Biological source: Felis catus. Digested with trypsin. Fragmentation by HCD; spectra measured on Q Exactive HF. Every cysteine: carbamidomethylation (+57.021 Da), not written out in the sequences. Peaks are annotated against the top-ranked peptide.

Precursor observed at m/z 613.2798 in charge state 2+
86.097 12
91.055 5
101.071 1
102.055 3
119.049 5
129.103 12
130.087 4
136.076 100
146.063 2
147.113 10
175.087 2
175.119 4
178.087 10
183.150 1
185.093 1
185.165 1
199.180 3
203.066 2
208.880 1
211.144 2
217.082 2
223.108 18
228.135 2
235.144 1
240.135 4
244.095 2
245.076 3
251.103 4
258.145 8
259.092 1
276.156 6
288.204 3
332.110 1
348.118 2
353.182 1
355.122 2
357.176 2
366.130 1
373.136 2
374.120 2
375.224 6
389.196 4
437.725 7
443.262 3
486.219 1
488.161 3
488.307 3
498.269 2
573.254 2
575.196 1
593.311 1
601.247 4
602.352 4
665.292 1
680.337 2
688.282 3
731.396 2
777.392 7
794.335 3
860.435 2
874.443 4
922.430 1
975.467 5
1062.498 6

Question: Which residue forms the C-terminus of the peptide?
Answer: K (lysine).

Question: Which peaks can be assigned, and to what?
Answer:
y1 147.113
y2 276.156
y3 375.224
y4 488.307
y5 602.352
y6 731.396
y7 860.435
y8 975.467
y9 1062.498
b2 251.103
b3 366.130
y1-H2O 129.103
y1-NH3 130.087
y2-H2O 258.145
b3-H2O 348.118
a2 223.108
internal SD 203.066
internal DE-CO 217.082
internal NL 228.135
internal EN 244.095
internal DE 245.076
internal EE 259.092
internal SDE 332.110
internal ENL 357.176
internal EEN 373.136
internal DEE 374.120
internal EENL 486.219
internal DEEN 488.161
imm. L/I 86.097
imm. E 102.055
imm. Y 136.076

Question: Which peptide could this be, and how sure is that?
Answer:
#1 YSDEENLVEK	99%

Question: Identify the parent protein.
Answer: Allograft inflammatory factor 1 like (AIF1L, A0ABI8APK7), residues 101 to 110.

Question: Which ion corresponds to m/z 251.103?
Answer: The ion observed at m/z 251.103 is b2. It represents the first 2 residues (YS), charge 1+.